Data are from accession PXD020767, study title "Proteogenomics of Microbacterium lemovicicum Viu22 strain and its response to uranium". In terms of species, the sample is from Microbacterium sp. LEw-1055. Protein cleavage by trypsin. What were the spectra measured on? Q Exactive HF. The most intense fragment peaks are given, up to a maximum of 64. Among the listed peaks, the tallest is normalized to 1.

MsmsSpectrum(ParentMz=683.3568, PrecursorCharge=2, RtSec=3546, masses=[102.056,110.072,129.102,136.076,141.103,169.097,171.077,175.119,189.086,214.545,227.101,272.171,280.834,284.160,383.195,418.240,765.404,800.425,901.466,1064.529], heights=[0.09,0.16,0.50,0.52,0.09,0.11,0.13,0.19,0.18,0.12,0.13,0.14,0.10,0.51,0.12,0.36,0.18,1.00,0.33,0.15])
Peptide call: STLYTPAVDVSGR 0.99
Elemental formula: C59H96N16O21
Calculated monoisotopic mass: 1364.6936 Da
Intensity explained: 70%
Cleavages seen: 6 of 12
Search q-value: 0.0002
Measured neutral mass: 1364.699 Da
Order not fixed by the main ion series: S1-T2, P6-D9, V10-G12
Assignments:
136.076  Y immonium
141.103  internal-PA-28
169.097  internal-PA
171.077  b_2-18
175.119  y_1
189.086  b_2
284.160  b_3-18
418.240  y_4
800.425  y_8
901.466  y_9
1064.529  y_10